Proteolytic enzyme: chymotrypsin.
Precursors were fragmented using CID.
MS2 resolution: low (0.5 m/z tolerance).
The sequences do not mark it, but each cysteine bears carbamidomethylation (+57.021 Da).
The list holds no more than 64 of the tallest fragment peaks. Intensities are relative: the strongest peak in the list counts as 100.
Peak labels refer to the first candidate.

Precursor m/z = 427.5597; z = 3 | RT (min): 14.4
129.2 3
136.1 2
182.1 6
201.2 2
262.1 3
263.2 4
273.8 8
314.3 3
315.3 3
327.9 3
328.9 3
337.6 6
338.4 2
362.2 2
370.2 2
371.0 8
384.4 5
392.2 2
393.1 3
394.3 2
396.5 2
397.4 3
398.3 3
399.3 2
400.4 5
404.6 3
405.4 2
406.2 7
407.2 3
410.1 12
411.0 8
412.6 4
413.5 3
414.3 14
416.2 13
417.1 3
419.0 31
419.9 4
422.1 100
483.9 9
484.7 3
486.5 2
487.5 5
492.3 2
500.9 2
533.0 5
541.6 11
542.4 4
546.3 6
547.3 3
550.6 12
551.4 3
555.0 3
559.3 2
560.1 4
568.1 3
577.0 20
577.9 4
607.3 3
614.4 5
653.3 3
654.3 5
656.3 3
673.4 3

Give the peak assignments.
546.3 → y4
273.8 → y4 2+
483.9 → y7 2+ +YEK
577.0 → y9 2+ +AD
315.3 → b3 +KAD
607.3 → b5 +YE
550.6 → b9 2+
541.6 → y8 2+ or b9-H2O 2+
136.1 → Y immonium
547.3 → y4 iso1

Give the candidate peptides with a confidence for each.
- KADYEKHKVY 99%

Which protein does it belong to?
Immunoglobulin kappa constant (IGKC, P01834), residues 76 to 85 (not unique: other genes encoding it, 1).

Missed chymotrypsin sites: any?
After Y4; 1 in total.

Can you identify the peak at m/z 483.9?
For m/z 483.9, the assignment is y7 2+: the last 7 residues (YEKHKVY), charge 2+.